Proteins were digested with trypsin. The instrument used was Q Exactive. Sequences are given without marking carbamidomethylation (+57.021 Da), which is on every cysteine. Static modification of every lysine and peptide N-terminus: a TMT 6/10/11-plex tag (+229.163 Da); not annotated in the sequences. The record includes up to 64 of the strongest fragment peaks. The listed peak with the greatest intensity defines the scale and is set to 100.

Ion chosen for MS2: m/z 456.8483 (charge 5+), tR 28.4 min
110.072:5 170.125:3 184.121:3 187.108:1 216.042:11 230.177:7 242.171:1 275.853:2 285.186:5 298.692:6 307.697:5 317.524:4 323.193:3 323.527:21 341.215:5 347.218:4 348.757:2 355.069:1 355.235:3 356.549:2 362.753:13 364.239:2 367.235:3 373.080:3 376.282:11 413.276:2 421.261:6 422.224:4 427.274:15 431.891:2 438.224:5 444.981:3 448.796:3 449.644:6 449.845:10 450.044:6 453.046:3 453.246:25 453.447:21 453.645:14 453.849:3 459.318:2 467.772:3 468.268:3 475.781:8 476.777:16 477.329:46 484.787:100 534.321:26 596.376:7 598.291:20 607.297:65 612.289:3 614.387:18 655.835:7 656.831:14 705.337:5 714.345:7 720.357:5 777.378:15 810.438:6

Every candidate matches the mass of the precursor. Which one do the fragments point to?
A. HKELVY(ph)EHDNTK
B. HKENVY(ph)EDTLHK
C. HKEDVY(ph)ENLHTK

Selected: C, HKEDVY(ph)ENLHTK. Series b and y, matched ions: 10 for A, 11 for B and 23 for C.

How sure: confident
Ion assignments: 110.072: H immonium | 184.121: b1^2 | 216.042: Y(ph) immonium | 242.171: b2^3 | 285.186: b3^3 | 298.692: y3-H2O^2 | 307.697: y3^2 | 323.527: b4^3 | 355.069: internal Y(ph)E-H2O | 355.235: y4-H2O^2 | 356.549: b5^3 | 362.753: b2^2 | 364.239: y4^2 | 367.235: b1 | 373.080: internal Y(ph)E | 376.282: y1 | 421.261: y5^2 | 427.274: b3^2 | 438.224: y8^3 | 453.246: prec-H2O^5 | 453.447: prec-NH3^5 | 453.645: prec-NH3^5 M+1 | 453.849: prec-NH3^5 M+2 | 459.318: y2-H2O | 475.781: b4-H2O^2 | 476.777: y6-H2O^2 | 477.329: y2 | 484.787: b4^2 | 534.321: b5^2 | 596.376: y3-H2O | 598.291: y7-H2O^2 | 607.297: y7^2 | 614.387: y3 | 655.835: b6^2 | 656.831: y8^2 | 705.337: y9-H2O^2 | 714.345: y9^2 | 720.357: b7^2 | 777.378: b8^2